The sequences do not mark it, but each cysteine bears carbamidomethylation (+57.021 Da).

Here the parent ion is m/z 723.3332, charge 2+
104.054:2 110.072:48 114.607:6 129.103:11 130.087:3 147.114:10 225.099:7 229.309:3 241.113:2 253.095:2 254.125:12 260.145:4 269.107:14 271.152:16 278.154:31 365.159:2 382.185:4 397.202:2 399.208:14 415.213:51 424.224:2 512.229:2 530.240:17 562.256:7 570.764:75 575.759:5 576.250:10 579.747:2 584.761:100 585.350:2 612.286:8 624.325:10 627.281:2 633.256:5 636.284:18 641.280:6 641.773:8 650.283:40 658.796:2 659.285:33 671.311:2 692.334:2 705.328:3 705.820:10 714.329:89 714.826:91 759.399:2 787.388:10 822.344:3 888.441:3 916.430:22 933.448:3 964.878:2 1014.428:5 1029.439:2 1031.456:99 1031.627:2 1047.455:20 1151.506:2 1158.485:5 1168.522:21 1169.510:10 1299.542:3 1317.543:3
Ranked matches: {"NRQPQYEDHMK": "near certain, 99%"}
Formula: C60H92N20O20S
Share of listed intensity explained: 82%
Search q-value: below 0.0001
Precursor neutral mass: 1444.652 Da
Order taken from the database: N1-R2, P4-Q5
Identified fragments:
104.054 2 M immonium
110.072 48 H immonium
114.607 6 unassigned
129.103 11 y1-H2O
130.087 3 y1-NH3
147.114 10 y1
225.099 7 internal DH-CO
229.309 3 unassigned
241.113 2 internal HM-CO
253.095 2 internal DH
254.125 12 b2-NH3
260.145 4 y2-H2O
269.107 14 internal HM
271.152 16 b2
278.154 31 y2
365.159 2 unassigned
382.185 4 b3-NH3
397.202 2 y3-H2O
399.208 14 b3
415.213 51 y3
424.224 2 unassigned
512.229 2 y4-H2O
530.240 17 y4
562.256 7 unassigned
570.764 75 unassigned
575.759 5 b9-H2O++
576.250 10 b9-NH3++
579.747 2 y9-NH3++
584.761 100 b9++
585.350 2 unassigned
612.286 8 unassigned
624.325 10 b5
627.281 2 unassigned
633.256 5 internal PQYED
636.284 18 unassigned
641.280 6 unassigned
641.773 8 b10-NH3++
650.283 40 b10++
658.796 2 unassigned
659.285 33 y5
671.311 2 unassigned
692.334 2 unassigned
705.328 3 unassigned
705.820 10 unassigned
714.329 89 precursor-H2O++
714.826 91 precursor-NH3++
759.399 2 unassigned
787.388 10 b6
822.344 3 y6
888.441 3 a7
916.430 22 b7
933.448 3 unassigned
964.878 2 unassigned
1014.428 5 b8-NH3
1029.439 2 y8-H2O
1031.456 99 b8
1031.627 2 unassigned
1047.455 20 y8
1151.506 2 unassigned
1158.485 5 y9-NH3
1168.522 21 b9
1169.510 10 unassigned
1299.542 3 unassigned
1317.543 3 unassigned

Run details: Material from Mus musculus was analysed. Sample details: material: primary hepatocytes; genotype: liver-specific Cluh knockout. For digestion, trypsin was used. The mass spectrometer used was Q Exactive, with HCD as the fragmentation method.